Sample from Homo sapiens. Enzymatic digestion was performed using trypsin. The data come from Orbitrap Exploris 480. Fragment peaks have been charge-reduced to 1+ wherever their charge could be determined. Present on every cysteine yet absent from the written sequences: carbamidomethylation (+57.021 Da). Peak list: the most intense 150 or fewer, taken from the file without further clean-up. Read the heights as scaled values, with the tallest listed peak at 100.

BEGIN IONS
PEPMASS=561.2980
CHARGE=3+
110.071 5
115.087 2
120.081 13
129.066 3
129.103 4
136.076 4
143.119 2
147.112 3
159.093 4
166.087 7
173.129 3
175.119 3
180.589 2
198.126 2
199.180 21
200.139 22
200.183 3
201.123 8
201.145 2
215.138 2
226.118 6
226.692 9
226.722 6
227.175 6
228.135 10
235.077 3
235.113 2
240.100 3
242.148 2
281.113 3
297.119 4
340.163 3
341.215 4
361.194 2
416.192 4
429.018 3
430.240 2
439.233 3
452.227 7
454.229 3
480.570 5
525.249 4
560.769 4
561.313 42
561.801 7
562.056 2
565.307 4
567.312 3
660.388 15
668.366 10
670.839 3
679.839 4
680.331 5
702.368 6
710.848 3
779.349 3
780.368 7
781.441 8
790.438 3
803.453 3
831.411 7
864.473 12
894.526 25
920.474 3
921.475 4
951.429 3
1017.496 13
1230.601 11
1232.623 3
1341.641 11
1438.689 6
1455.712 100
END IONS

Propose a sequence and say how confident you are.
ILPQNVWEHLYNR
Conf.: secure

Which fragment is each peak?
  110.071 imm. H
  136.076 imm. Y
  159.093 imm. W
  175.119 y1
  198.126 PQ-CO internal
  199.180 a2
  200.183 a2+i
  226.118 PQ internal
  227.175 b2
  340.163 PQN internal
  439.233 PQNV internal
  452.227 y3
  565.307 y4
  679.839 y10²⁺
  702.368 y5
  831.411 y6
  1017.496 y7
  1230.601 y9
  1341.641 y10-NH3
  1438.689 y11-NH3
  1455.712 y11

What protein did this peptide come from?
Ubiquitin carboxyl-terminal hydrolase 20 (USP20, Q9Y2K6), residues 755 to 767.

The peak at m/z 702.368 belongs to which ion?
The peak at m/z 702.368 is the ion y5, which here means the last 5 residues (HLYNR), charge 1+.

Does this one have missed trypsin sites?
It has none.